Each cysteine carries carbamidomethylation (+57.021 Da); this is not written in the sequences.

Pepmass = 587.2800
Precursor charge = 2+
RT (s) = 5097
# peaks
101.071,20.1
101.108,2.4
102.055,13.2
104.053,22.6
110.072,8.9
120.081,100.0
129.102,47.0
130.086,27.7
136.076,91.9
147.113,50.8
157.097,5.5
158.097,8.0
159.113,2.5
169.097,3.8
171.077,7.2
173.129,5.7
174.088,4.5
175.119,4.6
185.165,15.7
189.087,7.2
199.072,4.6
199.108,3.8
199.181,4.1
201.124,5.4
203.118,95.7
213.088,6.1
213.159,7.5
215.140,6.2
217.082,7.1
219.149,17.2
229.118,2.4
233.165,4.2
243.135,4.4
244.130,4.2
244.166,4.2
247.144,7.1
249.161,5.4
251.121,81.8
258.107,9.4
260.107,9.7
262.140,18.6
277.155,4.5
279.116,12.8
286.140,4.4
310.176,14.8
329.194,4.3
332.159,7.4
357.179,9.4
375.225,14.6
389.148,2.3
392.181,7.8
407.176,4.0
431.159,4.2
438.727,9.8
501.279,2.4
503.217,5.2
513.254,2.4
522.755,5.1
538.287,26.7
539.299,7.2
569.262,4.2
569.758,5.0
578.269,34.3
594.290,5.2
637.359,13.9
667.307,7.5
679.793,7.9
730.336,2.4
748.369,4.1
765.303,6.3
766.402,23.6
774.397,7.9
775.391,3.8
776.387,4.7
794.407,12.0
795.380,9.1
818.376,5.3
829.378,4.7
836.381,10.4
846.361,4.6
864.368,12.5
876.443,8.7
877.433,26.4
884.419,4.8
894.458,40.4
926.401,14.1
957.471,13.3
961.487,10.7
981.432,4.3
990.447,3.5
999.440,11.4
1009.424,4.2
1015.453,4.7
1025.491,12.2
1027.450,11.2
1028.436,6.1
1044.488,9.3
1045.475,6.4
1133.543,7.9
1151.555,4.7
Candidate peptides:
1) FMQEVYLDK selected as M+1 [90%]
Molecular formula: C54H81N11O16S
Theoretical neutral mass: 1171.5583 Da
Share of listed intensity explained: 60%
Backbone bonds with an ion: 8 of 8
Protein match: Guanine nucleotide-binding protein-like 3-like protein (GNL3L, Q9NVN8)
Taxon: Homo sapiens
Precursor neutral mass: 1172.545 Da (M+1 peak)
Residues whose order the peaks leave open: none
Fragment annotation: [(101.071, "imm(Q)"), (101.108, "imm(K)"), (102.055, "imm(E)"), (104.053, "imm(M)"), (120.081, "imm(F)"), (129.102, "y1-H2O"), (130.086, "y1-NH3"), (136.076, "imm(Y)"), (147.113, "y1"), (201.124, "internal EV-CO"), (229.118, "internal EV"), (244.130, "y2-H2O"), (249.161, "internal YL-CO"), (251.121, "a2"), (258.107, "internal QE"), (260.107, "internal MQ"), (262.140, "y2"), (277.155, "internal YL"), (279.116, "b2"), (310.176, "y5-H2O^2"), (357.179, "internal QEV"), (375.225, "y3"), (389.148, "internal MQE"), (392.181, "internal EVY"), (407.176, "b3"), (438.727, "y7-H2O^2"), (513.254, "y8^2"), (538.287, "y4"), (578.269, "prec-NH3^2"), (637.359, "y5"), (766.402, "y6"), (876.443, "y7-H2O"), (877.433, "y7-NH3"), (894.458, "y7"), (1025.491, "y8")]

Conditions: Species: Homo sapiens. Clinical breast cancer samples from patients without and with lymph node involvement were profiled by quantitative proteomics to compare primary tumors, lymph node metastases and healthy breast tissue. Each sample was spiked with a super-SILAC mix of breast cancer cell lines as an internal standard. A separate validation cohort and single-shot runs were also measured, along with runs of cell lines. The sample: strain: MCF7; material: cell line. Protease: trypsin. Precursor fragmentation: HCD.